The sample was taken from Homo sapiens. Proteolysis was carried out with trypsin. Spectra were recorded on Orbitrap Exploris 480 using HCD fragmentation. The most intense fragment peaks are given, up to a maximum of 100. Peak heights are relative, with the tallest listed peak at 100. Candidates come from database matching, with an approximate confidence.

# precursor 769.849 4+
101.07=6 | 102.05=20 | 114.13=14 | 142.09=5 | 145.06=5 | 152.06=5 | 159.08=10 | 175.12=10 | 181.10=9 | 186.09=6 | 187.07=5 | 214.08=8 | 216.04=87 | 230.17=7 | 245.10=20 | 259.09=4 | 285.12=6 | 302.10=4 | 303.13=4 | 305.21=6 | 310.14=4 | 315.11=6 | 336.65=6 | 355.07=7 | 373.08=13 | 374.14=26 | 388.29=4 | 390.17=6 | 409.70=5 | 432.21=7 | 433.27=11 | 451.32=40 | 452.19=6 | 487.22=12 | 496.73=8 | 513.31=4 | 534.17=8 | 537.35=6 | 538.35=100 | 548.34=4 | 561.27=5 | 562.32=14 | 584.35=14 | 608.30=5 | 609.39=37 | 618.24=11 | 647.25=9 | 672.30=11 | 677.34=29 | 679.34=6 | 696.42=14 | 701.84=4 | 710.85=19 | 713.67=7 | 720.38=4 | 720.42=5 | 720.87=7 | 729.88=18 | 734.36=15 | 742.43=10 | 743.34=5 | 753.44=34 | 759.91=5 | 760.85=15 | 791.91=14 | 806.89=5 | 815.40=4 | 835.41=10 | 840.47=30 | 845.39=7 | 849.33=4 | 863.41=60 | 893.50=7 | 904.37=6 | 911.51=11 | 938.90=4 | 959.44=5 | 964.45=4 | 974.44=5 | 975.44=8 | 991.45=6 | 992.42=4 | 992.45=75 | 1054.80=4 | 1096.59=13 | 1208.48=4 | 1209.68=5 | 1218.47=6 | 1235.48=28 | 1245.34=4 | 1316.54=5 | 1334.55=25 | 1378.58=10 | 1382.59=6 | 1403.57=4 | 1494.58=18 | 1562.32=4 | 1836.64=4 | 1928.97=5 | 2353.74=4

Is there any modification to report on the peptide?
Yes, it has a TMTpro tag on the N-terminus, phosphorylation on Y7, carbamidomethylation on C9, oxidation on M11 and a TMTpro tag on K22.

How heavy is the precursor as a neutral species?
(m/z − 1.00728) × 4 = 3075.367 Da.

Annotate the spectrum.
451.32 = y1 +K(tmtpro) | 538.35 = y2 +S | 609.39 = y3 +A | 696.42 = y4 +S | 753.44 = y5 +G | 840.47 = y6 +S | 911.51 = y7 +A | 1096.59 = y9 +GQ | 1209.68 = y10 +L | 791.91 = y13²⁺ +PM(ox)E | 433.27 = b1 +(tmtpro)-Q | 562.32 = b2 +E | 677.34 = b3 +D | 734.36 = b4 +G | 863.41 = b5 +E | 992.45 = b6 +E | 1235.48 = b7 +Y(ph) | 1334.55 = b8 +V | 1494.58 = b9 +C(cam) | 893.50 = y7-H2O | 759.91 = y13-CH4SO²⁺ | 845.39 = b5-H2O | 974.44 = b6-H2O | 1316.54 = b8-H2O | 835.41 = a5 | 964.45 = a6 | 145.06 = internal SG | 159.08 = internal AS | 186.09 = internal GQ | 187.07 = internal GE | 245.10 = internal PM(ox) | 259.09 = internal EE | 302.10 = internal EDG | 303.13 = internal ASGS | 355.07 = internal EY(ph)-H2O | 373.08 = internal EY(ph) | 374.14 = internal PM(ox)E | 390.17 = internal M(ox)EL | 487.22 = internal PM(ox)EL | 534.17 = internal C(cam)PM(ox)E | 672.30 = internal PM(ox)ELGQ | 101.07 = Q immonium | 102.05 = E immonium | 216.04 = Y(ph) immonium | 305.21 = cleaved tag

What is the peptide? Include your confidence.
(tmtpro)-QEDGEEY(ph)VC(cam)PM(ox)ELGQASGSASK(tmtpro) [almost certain, 99%]